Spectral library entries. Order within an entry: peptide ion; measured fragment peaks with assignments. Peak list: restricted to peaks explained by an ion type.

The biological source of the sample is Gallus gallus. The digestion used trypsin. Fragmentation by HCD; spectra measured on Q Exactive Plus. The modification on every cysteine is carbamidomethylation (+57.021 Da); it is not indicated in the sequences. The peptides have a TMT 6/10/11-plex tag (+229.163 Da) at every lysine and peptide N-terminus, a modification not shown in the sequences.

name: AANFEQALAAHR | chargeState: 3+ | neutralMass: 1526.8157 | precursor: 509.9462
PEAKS
(101.0712, 0.18) imm Q
(102.0552, 0.41) imm E
(110.0712, 0.31) imm H
(120.0807, 0.89) imm F
(158.0920, 0.12) y1-17
(175.1185, 0.85) y1
(230.1697, 0.22) whole tag
(295.1506, 0.12) y2-17
(301.2066, 0.12) b1
(372.2426, 0.20) b2
(383.2139, 0.16) y3
(454.2505, 0.51) y4
(486.2863, 1.00) b3
(567.3371, 0.31) y5
(605.3612, 0.19) a4
(633.3565, 0.58) b4
(638.3691, 0.40) y6
(749.4056, 0.09) y7-17
(762.3977, 0.42) b5
(766.4330, 0.18) y7
Match confidence: confident

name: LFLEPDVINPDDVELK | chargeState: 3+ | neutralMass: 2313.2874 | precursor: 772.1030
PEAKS
(185.0913, 0.07) internal PD-28
(213.0863, 0.44) internal PD
(228.1330, 0.07) internal IN
(230.1697, 0.25) whole tag
(312.1534, 0.10) internal PDV
(315.2575, 0.05) a1
(328.1121, 0.41) internal PDD
(343.2514, 0.14) b1
(376.2743, 0.52) y1
(427.1799, 0.06) internal PDDV
(442.1550, 0.07) internal NPDD
(489.3586, 0.52) y2
(522.7907, 0.10) y7(2+)
(556.2205, 0.08) internal PDDVE
(600.3881, 0.10) y3-18
(603.4047, 0.25) b3
(618.4005, 0.59) y3
(704.4509, 0.06) a4
(717.4676, 0.20) y4
(732.4459, 1.00) b4
(832.4897, 0.20) y5
(944.5253, 0.83) b6
(947.5146, 0.14) y6
(1026.5591, 0.05) y7-18
(1043.5934, 0.44) b7
(1044.5793, 0.63) y7
(1156.6808, 0.12) b8
(1158.6078, 0.09) y8
(1270.7231, 0.11) b9
(1271.6974, 0.10) y9
Match confidence: confident